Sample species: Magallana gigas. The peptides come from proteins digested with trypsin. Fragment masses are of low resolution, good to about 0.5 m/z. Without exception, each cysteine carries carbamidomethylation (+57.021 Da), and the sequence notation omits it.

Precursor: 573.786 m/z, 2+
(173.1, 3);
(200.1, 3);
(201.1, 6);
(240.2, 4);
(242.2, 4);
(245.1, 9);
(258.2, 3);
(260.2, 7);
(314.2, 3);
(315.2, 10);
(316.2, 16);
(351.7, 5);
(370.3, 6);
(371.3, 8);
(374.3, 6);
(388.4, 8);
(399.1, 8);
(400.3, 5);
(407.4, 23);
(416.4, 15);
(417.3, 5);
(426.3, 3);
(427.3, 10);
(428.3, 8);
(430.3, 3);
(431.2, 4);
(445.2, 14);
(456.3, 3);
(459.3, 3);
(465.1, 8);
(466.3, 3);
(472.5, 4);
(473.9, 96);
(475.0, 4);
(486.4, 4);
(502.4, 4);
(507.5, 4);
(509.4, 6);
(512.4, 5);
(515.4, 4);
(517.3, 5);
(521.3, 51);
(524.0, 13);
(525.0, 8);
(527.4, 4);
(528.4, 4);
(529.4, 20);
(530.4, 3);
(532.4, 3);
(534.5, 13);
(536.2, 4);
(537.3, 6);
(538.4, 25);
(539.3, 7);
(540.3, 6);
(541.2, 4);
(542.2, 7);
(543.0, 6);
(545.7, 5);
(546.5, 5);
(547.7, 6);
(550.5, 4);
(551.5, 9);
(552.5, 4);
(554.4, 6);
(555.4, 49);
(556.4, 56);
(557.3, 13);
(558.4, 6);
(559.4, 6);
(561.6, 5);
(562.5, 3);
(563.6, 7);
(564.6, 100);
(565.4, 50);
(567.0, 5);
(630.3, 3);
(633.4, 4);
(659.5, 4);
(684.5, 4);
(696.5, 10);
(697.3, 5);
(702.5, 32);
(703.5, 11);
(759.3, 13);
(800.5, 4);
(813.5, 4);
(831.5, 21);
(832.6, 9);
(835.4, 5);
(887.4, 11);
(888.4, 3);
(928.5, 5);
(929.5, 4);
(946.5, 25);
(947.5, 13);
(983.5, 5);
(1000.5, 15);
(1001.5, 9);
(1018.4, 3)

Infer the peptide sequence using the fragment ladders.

Converting the precursor at m/z 573.786 (2+) to neutral mass gives 1145.557 Da.

We read the y series from the C-terminus, starting from water plus a proton (19.018):
y2 260.2: +241.2 = a gap (could be K/Q + L/I, in either order)
y3 388.4: +128.2 = K/Q
y4 517.3: +128.9 = E
y6 702.5: +185.2 = a gap (could be A + N, or G + K/Q, in either order)
y7 831.5: +129.0 = E
y8 946.5: +115.0 = D
Final y -> MH+: 200.1 = a gap (could be A + E, or L/I + S, or T + V, in either order)

b fragments, read from the N-terminus, starting with one proton (1.007):
b2 201.1: +200.1 = a gap (could be A + E, or L/I + S, or T + V, in either order)
b3 316.2: +115.1 = D
b4 445.2: +129.0 = E
b6 630.3: +185.1 = a gap (could be A + N, or G + K/Q, in either order)
b7 759.3: +129.0 = E
b8 887.4: +128.1 = K/Q
b9 1000.5: +113.1 = L/I
Remaining mass between the last b ion and MH+ - H2O: 128.1 = K/Q

Sequence with mass gaps: [200.1]DE[185.1]E(K/Q)L(K/Q). L stands for leucine or isoleucine, which have the same mass.

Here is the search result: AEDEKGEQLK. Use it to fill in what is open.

200.1: AE, 200.080 by calculation
185.1: KG, 185.116 by calculation
The peptide's calculated mass is 1145.556 Da.

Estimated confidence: 99%
Ion assignments: y(2) (260.2) | y(3) (388.4) | y(4) (517.3) | y(6) (702.5) | y(7) (831.5) | y(7)++ (416.4) | y(8) (946.5) | y(8)++ (473.9) | y(9)++ (538.4) | b(2) (201.1) | b(3) (316.2) | b(4) (445.2) | b(6) (630.3) | b(7) (759.3) | b(8) (887.4) | b(9) (1000.5) | y(2)-H2O (242.2) | y(3)-H2O (370.3) | y(6)-H2O (684.5) | y(7)-H2O (813.5) | y(7)-H2O++ (407.4) | y(8)-H2O (928.5) | y(9)-H2O++ (529.4) | b(4)-H2O (427.3) | b(9)-NH3 (983.5) | a(2) (173.1) | y(3)-NH3 or b(7)-H2O++ (371.3) | parent-H2O++ (564.6) | y(6) iso1 (703.5) | y(7) iso1 (832.6) | b(8) iso1 (888.4) | y(8) iso1 (947.5) | b(9) iso1 (1001.5)